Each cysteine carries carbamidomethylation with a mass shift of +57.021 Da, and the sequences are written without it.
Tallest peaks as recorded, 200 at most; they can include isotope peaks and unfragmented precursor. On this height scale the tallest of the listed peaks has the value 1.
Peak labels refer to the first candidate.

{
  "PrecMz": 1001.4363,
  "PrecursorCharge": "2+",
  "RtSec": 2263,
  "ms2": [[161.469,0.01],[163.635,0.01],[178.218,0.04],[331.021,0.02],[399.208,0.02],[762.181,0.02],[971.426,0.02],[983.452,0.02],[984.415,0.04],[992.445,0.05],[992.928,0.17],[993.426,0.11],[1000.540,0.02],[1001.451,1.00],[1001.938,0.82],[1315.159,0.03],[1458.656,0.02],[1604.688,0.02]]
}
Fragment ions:
y3	399.21
precursor-H2O^2	992.45
precursor-NH3^2	992.93
precursor-NH3^2 isotope	993.43
y12	1458.66
Likeliest peptide: REEESFNAYFSNEHSR
Confidence: weak
Runners-up: -

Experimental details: Material from Homo sapiens was analysed. Conditions of this sample: material: retinal pigment epithelium, organelle-enriched fraction; clinical group: early AMD (Minnesota Grading System stage 2). The digesting enzyme was trypsin. Note that the instrument was Orbitrap Fusion Lumos.